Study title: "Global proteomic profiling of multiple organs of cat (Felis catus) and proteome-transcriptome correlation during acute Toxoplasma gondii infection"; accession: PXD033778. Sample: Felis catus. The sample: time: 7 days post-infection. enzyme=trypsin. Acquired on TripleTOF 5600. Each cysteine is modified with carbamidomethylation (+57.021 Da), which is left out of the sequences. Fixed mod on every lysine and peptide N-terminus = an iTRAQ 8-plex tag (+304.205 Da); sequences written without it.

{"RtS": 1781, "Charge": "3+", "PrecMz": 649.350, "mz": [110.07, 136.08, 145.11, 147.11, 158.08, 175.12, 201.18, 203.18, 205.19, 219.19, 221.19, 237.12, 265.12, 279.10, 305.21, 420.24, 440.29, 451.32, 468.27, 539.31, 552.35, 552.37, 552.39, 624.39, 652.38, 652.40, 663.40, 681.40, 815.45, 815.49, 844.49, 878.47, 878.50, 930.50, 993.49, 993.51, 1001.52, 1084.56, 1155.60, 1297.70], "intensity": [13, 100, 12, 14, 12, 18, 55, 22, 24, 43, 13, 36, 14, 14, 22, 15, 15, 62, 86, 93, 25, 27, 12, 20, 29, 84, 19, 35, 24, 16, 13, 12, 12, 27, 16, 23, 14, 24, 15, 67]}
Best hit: YALYDATYETK (0.99)
Modifications: only the fixed ones; Cleavages seen: 9 of 10; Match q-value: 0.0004; Measured neutral mass: 1945.028 Da; Order not fixed by the main ion series: T7-Y8
Peak assignments: 451.32 [y1], 552.37 [y2], 681.40 [y3], 468.27 [b1], 539.31 [b2], 652.40 [b3], 815.45 [b4], 930.50 [b5], 1001.52 [b6], 663.40 [y3-H2O], 1084.56 [b7-H2O], 440.29 [a1], 624.39 [a3], 279.10 [internal YD], 136.08 [Imm-Y], 305.21 [cleaved tag]